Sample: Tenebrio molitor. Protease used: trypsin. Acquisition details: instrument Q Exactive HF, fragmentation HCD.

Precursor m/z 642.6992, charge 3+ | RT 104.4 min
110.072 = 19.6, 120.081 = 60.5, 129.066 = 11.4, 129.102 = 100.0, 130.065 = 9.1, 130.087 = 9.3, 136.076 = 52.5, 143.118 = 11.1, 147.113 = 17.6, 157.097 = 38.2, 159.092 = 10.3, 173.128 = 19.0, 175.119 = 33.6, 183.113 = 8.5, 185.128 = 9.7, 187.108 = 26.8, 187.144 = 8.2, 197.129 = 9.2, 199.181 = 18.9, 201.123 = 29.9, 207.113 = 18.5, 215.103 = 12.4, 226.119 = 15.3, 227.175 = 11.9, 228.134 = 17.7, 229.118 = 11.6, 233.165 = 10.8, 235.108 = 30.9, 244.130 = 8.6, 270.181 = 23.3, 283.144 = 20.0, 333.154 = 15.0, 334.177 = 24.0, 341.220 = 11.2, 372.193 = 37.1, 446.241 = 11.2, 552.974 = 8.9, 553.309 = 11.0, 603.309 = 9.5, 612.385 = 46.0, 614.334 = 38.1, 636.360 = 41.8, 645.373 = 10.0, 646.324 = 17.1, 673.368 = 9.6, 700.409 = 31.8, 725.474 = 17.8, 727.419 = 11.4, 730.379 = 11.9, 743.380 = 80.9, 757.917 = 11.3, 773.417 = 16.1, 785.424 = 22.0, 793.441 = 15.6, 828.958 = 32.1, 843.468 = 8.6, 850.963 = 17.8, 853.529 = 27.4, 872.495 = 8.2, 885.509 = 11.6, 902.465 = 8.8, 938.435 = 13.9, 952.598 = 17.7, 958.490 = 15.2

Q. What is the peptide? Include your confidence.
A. (+43.01)-ILAADKPYILPDELRR (confidence 0.85)

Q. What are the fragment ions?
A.
- 175.119: y1
- 785.424: y6
- 636.360: y10^2
- 700.409: y11^2
- 757.917: y12^2
- 793.441: y13^2
- 828.958: y14^2
- 552.974: y14^3
- 885.509: y15^2
- 157.097: b1
- 270.181: b2
- 341.220: b3
- 129.102: a1
- 136.076: Y immonium
- 553.309: y14^3 iso1